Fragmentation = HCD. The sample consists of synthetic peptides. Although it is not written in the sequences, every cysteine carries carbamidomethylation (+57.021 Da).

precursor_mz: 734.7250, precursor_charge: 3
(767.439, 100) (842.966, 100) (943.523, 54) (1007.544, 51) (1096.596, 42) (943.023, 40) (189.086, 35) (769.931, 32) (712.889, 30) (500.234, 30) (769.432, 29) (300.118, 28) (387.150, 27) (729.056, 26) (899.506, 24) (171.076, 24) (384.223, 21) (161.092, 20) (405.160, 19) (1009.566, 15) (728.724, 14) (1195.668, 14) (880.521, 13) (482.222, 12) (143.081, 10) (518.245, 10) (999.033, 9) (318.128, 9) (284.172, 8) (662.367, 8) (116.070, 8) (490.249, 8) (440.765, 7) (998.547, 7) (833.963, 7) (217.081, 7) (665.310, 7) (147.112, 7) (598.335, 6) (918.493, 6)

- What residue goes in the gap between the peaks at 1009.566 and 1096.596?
  For a gap of 87.030, the match is serine (S), with residue mass 87.032.

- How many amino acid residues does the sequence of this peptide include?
  20 residues.

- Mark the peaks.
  {"147.112": "y1 +K", "284.172": "y2 +H", "767.439": "y7", "384.223": "y7^2", "880.521": "y8 +L", "440.765": "y8^2", "1009.566": "y9 +E", "1096.596": "y10 +S", "1195.668": "y11 +V", "598.335": "y11^2", "662.367": "y12^2 +Q", "712.889": "y13^2 +T", "769.432": "y14^2 +L", "842.966": "y15^2 +F", "899.506": "y16^2 +I", "943.023": "y17^2 +S", "1007.544": "y18^2 +E", "189.086": "b2 +ST", "318.128": "b3 +E", "405.160": "b4 +S", "518.245": "b5 +I", "665.310": "b6 +F", "833.963": "y15-18^2", "998.547": "y18-18^2", "999.033": "y18-17^2", "171.076": "b2-18", "300.118": "b3-18", "387.150": "b4-18", "500.234": "b5-18", "161.092": "a2", "490.249": "a5", "728.724": "prec-18^3", "217.081": "ES internal", "729.056": "prec-18^3 iso1", "769.931": "y14^2 iso1", "943.523": "y17^2 iso1"}

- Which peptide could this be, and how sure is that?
  #1 STESIFLTQVSELPSSVIHK 0.99